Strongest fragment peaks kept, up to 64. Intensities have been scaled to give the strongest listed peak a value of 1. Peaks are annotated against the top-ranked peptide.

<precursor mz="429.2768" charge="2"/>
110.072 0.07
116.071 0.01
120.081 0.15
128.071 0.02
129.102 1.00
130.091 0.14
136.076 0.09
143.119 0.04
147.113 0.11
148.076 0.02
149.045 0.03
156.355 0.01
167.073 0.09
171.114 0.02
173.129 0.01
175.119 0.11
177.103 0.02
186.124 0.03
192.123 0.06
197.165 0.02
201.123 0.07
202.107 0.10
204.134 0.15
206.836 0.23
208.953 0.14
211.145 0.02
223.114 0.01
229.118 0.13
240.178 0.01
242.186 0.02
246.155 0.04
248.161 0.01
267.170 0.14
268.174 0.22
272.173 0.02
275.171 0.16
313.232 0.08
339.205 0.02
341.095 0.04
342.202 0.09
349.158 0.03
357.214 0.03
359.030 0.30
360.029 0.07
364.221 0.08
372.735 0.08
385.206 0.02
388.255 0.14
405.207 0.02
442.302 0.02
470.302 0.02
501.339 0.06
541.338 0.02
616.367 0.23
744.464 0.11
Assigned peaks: 129.102: y1-H2O, 147.113: y1, 186.124: y2-H2O, 204.134: y2, 242.186: b2, 275.171: y3, 339.205: b3-H2O, 342.202: internal-DIL, 357.214: b3, 364.221: y7-NH3++, 372.735: y7++, 388.255: y4, 442.302: a4, 470.302: b4, 501.339: y5, 616.367: y6, 744.464: y7
Top hit: IKDILAGK
Confidence: high
Other contenders: -
PTMs: none | Molecular formula: C39H72N10O11 | Precursor mass error: +1.0 ppm | Bonds covered: 7 of 7 | Protein: 2-oxoglutarate synthase subunit KorA (PFDSM3638_03755, A0A5C0XUK6) | Protein positions: 512-519 | Protein's organism: Pyrococcus furiosus | Measured neutral mass: 856.539 Da | Order not shown by the fragments: none

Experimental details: Biological source: Pyrococcus furiosus. Sample details: material: His-tag affinity eluate from cell lysate; genotype: His-tagged rpoD (RNA polymerase subunit D); treatment: pulldown bait: His-tagged RNA polymerase; time: 12 hours growth; medium: half-strength SME with yeast extract, peptone, pyruvate; setting: 95 °C, anaerobic. Proteolytic enzyme: trypsin. These spectra were measured on Q Exactive HF.